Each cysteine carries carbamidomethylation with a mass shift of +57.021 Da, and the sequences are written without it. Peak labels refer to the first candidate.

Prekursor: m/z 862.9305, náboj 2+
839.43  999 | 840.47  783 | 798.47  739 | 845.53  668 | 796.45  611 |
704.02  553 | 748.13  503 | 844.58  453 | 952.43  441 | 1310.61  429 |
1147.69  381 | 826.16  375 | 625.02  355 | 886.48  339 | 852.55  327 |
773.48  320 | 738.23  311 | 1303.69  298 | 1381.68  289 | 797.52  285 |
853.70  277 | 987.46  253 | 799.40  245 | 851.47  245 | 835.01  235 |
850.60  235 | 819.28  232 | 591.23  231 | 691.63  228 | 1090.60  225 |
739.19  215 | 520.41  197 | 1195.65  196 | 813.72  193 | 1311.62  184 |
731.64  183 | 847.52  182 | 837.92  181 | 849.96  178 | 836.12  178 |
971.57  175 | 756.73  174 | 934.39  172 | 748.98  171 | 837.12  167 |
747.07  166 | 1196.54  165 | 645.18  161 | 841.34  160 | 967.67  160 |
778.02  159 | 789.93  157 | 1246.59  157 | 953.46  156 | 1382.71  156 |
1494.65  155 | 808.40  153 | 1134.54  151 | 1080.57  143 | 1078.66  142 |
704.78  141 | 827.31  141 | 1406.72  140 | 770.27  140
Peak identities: 520.41: y5 | 591.23: y6 | 645.18: b6 | 691.63: y13++ | 738.23: y7 | 748.13: y14++ | 773.48: b7 | 839.43: y8 | 886.48: b8 | 952.43: y9 | 953.46: y9 isotope | 987.46: b9 | 1080.57: y10 | 1134.54: b10 | 1195.65: y11 | 1196.54: y11 isotope | 1310.61: y12 | 1311.62: y12 isotope | 1381.68: y13 | 1382.71: y13 isotope | 1406.72: b13 | 1494.65: y14
Peptide matches: {"VMLADDQITFANSATK": "near certain, 99%"}
Formula: C74H121N19O26S
Precursor error: +0.8 ppm
Matched intensity: 35%
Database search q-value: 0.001
Termini: one end was not made by the enzyme
Residues whose order the peaks leave open: V1-M2, N12-S13, A14-K16

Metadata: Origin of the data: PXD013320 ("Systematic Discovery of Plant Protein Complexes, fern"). Sample source (organism): Ceratopteris richardii. The sample: run type: fraction series; material: frond extract; extract: native extract, size exclusion chromatography. The digest was prepared with trypsin. Spectrometer: Orbitrap Fusion. Low-resolution MS/MS; allow 0.5 m/z on fragment masses.